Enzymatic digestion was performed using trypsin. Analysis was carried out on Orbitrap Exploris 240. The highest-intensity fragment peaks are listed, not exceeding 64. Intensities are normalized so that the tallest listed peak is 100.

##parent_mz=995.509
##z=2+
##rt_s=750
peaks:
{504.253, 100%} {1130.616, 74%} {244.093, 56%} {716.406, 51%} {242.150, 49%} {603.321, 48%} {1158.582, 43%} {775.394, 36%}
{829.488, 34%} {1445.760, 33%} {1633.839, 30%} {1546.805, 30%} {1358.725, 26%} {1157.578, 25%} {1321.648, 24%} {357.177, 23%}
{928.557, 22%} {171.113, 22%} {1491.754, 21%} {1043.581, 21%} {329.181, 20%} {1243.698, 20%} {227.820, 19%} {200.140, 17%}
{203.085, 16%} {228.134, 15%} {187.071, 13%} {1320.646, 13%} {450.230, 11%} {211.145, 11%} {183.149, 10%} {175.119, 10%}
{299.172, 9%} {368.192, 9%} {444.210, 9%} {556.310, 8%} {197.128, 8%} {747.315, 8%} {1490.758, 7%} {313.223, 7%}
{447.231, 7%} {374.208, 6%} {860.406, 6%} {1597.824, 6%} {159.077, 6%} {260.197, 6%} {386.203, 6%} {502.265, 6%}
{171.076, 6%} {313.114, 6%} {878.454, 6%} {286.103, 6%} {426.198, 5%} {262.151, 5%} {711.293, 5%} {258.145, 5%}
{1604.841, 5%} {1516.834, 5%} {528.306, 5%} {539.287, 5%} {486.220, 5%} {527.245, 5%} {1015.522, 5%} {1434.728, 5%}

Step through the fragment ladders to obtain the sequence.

Since the precursor at m/z 995.509 has charge 2+, its neutral mass is 1989.003 Da.

For the y series, read from the C-terminus and start from water plus a proton (19.018):
y1 175.119: +156.101 = R
y2 262.151: +87.032 = S
y4 447.231: +185.080 = a gap consistent with A + N, or G + Q
y5 504.253: +57.022 = G
y6 603.321: +99.068 = V
y7 716.406: +113.085 = L/I
y8 829.488: +113.082 = L/I
y9 928.557: +99.069 = V
y10 1043.581: +115.024 = D
y11 1130.616: +87.035 = S
y12 1243.698: +113.082 = L/I
y13 1358.725: +115.027 = D
y14 1445.760: +87.035 = S
y15 1546.805: +101.045 = T
y16 1633.839: +87.034 = S
From the last y ion to the intact peptide (MH+): 356.17 = an open gap

We read the b series from the N-terminus, starting from a proton (1.007):
b? 187.071: +186.064 = a gap consistent with W, or A + D, or E + G
b? 244.093: +57.022 = G
b? 357.177: +113.084 = L/I
b? 444.210: +87.033 = S
b? 747.315: +303.105 = an open gap
b? 860.406: +113.091 = L/I

From these steps alone: [186.064 Da]GLSTSDLSDVLLVG[185.080 Da]SR. Read L as L or I.

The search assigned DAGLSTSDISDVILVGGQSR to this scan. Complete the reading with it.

- DA: calculated 186.064, observed 186.064
- GQ: calculated 185.080, observed 185.080
The whole peptide comes to 1989.001 Da, against 1989.003 measured.

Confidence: 99%
Identified fragments:
m/z 504.253: y5+
m/z 1130.616: y11+
m/z 244.093: b3+
m/z 716.406: y7+
m/z 242.150: AGL internal
m/z 603.321: y6+
m/z 829.488: y8+
m/z 1445.760: y14+
m/z 1633.839: y16+
m/z 1546.805: y15+
m/z 1358.725: y13+
m/z 357.177: b4+
m/z 928.557: y9+
m/z 171.113: GL internal
m/z 1043.581: y10+
m/z 329.181: a4+
m/z 1243.698: y12+
m/z 187.071: b2+
m/z 175.119: y1+
m/z 444.210: b5+
m/z 747.315: b8+
m/z 447.231: y4+
m/z 860.406: b9+
m/z 159.077: a2+
m/z 426.198: b5-H2O+
m/z 262.151: y2+
m/z 258.145: GLS internal
m/z 527.245: b6-H2O+